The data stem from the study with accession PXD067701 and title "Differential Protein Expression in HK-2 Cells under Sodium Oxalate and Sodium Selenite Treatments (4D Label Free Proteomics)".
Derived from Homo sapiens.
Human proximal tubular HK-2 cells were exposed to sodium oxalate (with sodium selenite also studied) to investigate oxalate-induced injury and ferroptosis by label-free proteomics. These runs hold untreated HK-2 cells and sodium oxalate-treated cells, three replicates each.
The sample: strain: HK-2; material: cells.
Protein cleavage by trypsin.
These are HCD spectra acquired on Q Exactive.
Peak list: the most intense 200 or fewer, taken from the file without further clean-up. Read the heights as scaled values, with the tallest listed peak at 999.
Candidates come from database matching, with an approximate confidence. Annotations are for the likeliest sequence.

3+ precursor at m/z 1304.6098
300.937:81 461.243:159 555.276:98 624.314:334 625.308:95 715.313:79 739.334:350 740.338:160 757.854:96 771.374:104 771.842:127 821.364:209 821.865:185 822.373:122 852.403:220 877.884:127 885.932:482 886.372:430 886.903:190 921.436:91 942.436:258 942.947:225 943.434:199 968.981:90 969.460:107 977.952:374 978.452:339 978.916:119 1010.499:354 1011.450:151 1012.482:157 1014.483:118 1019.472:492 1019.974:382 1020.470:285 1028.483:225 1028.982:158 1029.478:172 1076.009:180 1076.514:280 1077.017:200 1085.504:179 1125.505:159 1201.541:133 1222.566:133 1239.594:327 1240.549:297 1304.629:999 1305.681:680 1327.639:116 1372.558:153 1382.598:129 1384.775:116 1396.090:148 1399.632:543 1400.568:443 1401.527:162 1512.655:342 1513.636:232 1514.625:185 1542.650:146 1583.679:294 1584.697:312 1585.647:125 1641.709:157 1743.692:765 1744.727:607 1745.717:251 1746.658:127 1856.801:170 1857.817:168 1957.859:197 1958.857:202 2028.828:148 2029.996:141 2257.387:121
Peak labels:
y_4: 461.243
y_6 +DY: 739.334
y_7 +L: 852.403
y_10 +DSA: 1125.505
y_13 +LC[+57.0215]N: 1512.655
y_14 +A: 1583.679
y_16 +IC[+57.0215]: 1856.801
y_17 +T: 1957.859
b_5: 555.276
b_11: 1372.558
b_13 +GL: 1542.650
b_13++: 771.842
b_14 +V: 1641.709
b_14++: 821.364
b_16++ +EL: 942.436
b_17++ +A: 977.952
b_18++ +T: 1028.483
b_18-H2O++: 1019.472
b_19-H2O++: 1076.009
b_19-NH3++: 1076.514
y_6 M+1: 740.338
b_14++ M+1: 821.865
b_14++ M+2: 822.373
b_17++ M+1: 978.452
b_18-H2O++ M+1: 1019.974
b_18-H2O++ M+2: 1020.470
b_18++ M+1: 1028.982
b_18++ M+2: 1029.478
b_19-NH3++ M+1: 1077.017
y_16 M+1: 1857.817
y_17 M+1: 1958.857
Possible identities:
* DDKPVNC[+57.0215]HQYDGLVELATIC[+57.0215]ALC[+57.0215]NDSALDYNEAK (prob. 90%)
Modifications: carbamidomethylation on C7, carbamidomethylation on C20 and carbamidomethylation on C23 | Calculated mass: 3910.7448 Da | Explained intensity: 39% | Bonds covered: 13 of 33 | Precursor neutral mass: 3910.808 Da | Order not fixed by the main ion series: D1-V5, N6-D11, G12-L13, E15-L16, I19-C20, L22-N24, D25-A27, D29-Y30, N31-K34